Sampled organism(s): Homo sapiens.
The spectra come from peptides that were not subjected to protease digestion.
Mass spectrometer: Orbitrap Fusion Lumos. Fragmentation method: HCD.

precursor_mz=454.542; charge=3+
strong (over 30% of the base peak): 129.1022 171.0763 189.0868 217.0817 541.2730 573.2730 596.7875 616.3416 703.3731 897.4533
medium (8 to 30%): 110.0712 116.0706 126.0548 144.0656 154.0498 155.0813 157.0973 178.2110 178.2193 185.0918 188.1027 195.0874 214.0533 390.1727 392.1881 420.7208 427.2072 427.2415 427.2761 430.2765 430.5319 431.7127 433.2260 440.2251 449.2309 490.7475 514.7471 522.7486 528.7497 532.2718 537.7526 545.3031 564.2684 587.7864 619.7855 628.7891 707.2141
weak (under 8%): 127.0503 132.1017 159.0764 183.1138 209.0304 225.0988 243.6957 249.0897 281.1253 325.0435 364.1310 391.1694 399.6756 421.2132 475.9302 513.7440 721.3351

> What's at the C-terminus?
Alanine, i.e. A.

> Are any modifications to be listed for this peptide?
Yes, report oxidation on M4.

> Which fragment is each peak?
430.28  y4
545.30  y5
616.34  y6
703.37  y7
420.72  y8++
897.45  y9
449.23  y9++
522.75  y10++
573.27  y11++
217.08  b2
440.23  y9-H2O++
490.75  y10-CH4SO++
513.74  y10-H2O++
541.27  y11-CH4SO++
564.27  y11-H2O++
628.79  y12-H2O++
189.09  a2
159.08  int SA
195.09  int GH
225.10  int HS
249.09  int TM(+15.99)
110.07  immonium H

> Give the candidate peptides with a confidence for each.
SETM(+15.99)GHSADRLAA (99%)

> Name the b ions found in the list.
b2.

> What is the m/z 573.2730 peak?
The peak at m/z 573.2730 belongs to y11++, i.e. the last 11 residues (TMGHSADRLAA), charge 2+.

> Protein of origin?
Trifunctional enzyme subunit beta, mitochondrial (HADHB, P55084), residues 220 to 232.